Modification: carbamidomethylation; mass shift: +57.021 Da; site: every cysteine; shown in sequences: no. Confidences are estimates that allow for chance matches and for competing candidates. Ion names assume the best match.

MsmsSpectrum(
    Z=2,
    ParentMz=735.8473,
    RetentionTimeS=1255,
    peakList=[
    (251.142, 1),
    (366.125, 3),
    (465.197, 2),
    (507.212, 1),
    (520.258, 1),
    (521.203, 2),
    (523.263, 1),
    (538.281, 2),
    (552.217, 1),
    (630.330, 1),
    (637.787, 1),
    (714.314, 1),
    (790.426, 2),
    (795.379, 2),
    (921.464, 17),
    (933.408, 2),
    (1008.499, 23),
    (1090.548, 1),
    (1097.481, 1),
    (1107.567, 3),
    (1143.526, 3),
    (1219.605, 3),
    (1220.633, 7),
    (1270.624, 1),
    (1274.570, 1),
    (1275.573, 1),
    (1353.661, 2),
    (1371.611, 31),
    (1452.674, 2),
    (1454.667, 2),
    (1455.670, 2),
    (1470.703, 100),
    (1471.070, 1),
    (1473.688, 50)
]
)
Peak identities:
mz,ion
538.281,y4
795.379,y6 +QE
1143.526,y9 +GYQ
1274.570,y10 +M
637.787,y10++
1371.611,y11 +P
933.408,b8
1275.573,y10 M+1
Matches:
1. VPMGYQQEYIDK 0.90
Mods: none | Calculated mass: 1469.6861 Da | Mass error: -4.1 ppm | Backbone bonds with an ion: 5 of 11 | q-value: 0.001 | Protein: Kynurenine 3-monooxygenase (BNA4, A0A9W4UI02) | Position in protein: 191-202 | Organism: Periconia digitata | Precursor neutral mass: 1469.680 Da | Residues the ladder does not order: G4-Q6, Q7-E8, Y9-K12

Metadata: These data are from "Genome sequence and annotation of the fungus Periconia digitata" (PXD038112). The sample comes from Periconia digitata. Experimental condition: strain: Y3 (CNCM I-4278); material: mycelium. The digestion used trypsin. The spectra were recorded on timsTOF Pro.